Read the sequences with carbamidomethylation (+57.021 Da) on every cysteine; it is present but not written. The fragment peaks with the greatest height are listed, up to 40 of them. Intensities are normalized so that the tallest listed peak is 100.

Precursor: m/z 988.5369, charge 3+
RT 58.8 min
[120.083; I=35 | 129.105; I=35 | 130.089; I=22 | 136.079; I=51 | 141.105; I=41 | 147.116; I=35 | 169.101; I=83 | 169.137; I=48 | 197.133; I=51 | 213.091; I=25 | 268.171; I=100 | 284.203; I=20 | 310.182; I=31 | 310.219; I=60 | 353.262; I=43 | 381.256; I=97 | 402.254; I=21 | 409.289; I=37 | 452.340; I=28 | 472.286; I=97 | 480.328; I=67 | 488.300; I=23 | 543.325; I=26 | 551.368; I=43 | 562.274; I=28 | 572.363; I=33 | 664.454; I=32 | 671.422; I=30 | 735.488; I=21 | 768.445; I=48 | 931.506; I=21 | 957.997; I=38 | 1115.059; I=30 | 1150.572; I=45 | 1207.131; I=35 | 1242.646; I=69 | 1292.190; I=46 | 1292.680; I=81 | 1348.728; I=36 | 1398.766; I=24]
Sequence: APVLVALALIECGMKYEDAVQFIRQ(deam)K (outside chance, 35%) / APVLVALALIECGMKYEDAVQ(deam)FIRQK (outside chance, 25%)
Localization is not certain.
Ions assigned, taking the likeliest candidate: 120.083: F immonium; 129.105: y1-H2O; 130.089: y1-NH3; 136.079: Y immonium; 141.105: a2; 147.116: y1; 169.101: b2; 268.171: b3; 284.203: internal LVA; 310.219: internal PVL; 381.256: b4; 409.289: internal PVLV; 480.328: b5; 551.368: b6; 664.454: b7; 735.488: b8; 1115.059: y18^2; 1150.572: y19^2; 1207.131: y20^2; 1242.646: y21^2; 1292.190: y22^2; 1292.680: y22^2 iso1; 1348.728: y23^2

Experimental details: The biological source of the sample is Homo sapiens. Proteins were subjected to digestion with trypsin. The fragmentation method was HCD.